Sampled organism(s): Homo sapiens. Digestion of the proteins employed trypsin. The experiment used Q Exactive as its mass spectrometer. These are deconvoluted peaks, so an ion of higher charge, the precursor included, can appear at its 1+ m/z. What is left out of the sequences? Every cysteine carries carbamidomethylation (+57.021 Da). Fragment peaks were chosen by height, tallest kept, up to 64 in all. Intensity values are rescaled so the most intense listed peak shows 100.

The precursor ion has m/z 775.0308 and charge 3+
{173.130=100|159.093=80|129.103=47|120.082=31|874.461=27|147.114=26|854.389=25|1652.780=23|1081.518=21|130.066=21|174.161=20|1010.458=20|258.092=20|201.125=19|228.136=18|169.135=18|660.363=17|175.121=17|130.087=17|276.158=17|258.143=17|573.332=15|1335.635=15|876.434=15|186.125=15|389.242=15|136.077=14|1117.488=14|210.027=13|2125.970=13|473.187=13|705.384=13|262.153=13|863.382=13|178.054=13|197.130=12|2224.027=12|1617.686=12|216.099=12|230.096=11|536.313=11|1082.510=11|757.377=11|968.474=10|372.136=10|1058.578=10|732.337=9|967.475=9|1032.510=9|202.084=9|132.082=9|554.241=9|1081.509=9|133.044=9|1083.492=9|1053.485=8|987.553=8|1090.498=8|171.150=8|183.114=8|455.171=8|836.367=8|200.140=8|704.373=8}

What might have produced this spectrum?
VPCNTVFGSQHQM(+15.99)DVAFLEK
Posterior probability: 0.99

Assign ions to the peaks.
immonium F 120.08; y_1-H2O 129.10; y_2-NH3²⁺ 130.07; y_1-NH3 130.09; immonium C(cam) 133.04; y_1 147.11; a_2 169.14; b_2 197.13; y_2-H2O 258.14; y_2 276.16; internal PCN 372.14; y_3 389.24; internal PCNT 473.19; y_4 536.31; b_5-H2O 554.24; y_15²⁺ 876.43; y_8 968.47; b_10 1090.50; b_14 1617.69; y_14 1652.78; y_19 2224.03

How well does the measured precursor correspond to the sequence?
The expected m/z is 775.0330, making the error -2.9 ppm.

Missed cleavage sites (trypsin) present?
Zero.